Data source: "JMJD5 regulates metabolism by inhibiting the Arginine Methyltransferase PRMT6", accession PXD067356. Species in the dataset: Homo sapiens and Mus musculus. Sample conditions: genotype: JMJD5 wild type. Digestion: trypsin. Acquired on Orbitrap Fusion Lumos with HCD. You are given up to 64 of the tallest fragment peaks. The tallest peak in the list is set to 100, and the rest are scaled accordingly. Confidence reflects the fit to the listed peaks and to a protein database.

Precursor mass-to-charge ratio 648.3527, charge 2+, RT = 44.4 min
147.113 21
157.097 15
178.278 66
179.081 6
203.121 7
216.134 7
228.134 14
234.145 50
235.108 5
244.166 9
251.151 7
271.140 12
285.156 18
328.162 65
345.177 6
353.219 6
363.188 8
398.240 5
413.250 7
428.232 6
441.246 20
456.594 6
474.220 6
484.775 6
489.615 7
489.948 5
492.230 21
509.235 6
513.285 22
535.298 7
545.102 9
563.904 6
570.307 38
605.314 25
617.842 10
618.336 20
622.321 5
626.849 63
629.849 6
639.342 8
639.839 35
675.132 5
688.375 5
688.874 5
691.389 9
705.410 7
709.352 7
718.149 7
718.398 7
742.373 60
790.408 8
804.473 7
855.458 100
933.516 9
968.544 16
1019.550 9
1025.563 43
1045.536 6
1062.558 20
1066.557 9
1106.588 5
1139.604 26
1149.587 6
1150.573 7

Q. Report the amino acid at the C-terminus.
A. K = lysine.

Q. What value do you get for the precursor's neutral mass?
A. It comes to 1294.691 Da, via (m/z − 1.00728) × 2.

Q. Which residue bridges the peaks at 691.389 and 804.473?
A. The interval measures 113.084 and matches leucine or isoleucine (L/I), residue mass 113.084.

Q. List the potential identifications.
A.
#1 (+43.01)-LNGILHIEESK - 0.90

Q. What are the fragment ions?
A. 147.113 is y1, 157.097 is b1, 216.134 is y2-H2O, 234.145 is y2, 251.151 is internal LH, 271.140 is b2, 285.156 is internal NGI, 328.162 is b3, 345.177 is y3-H2O, 363.188 is y3, 398.240 is internal NGIL, 413.250 is a4, 428.232 is y7++, 441.246 is b4, 474.220 is y4-H2O, 484.775 is y8++, 492.230 is y4, 509.235 is internal HIEE, 513.285 is y9++, 570.307 is y10++, 605.314 is y5, 639.342 is prec-H2O++, 639.839 is prec-NH3++, 691.389 is b6, 742.373 is y6, 804.473 is b7, 855.458 is y7, 933.516 is b8, 968.544 is y8, 1025.563 is y9, 1045.536 is b9-NH3, 1062.558 is b9, 1139.604 is y10, 1149.587 is b10

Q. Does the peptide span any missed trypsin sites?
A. None present.

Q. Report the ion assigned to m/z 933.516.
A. The peak at m/z 933.516 comes from b8, that is, the first 8 residues (LNGILHIE), charge 1+.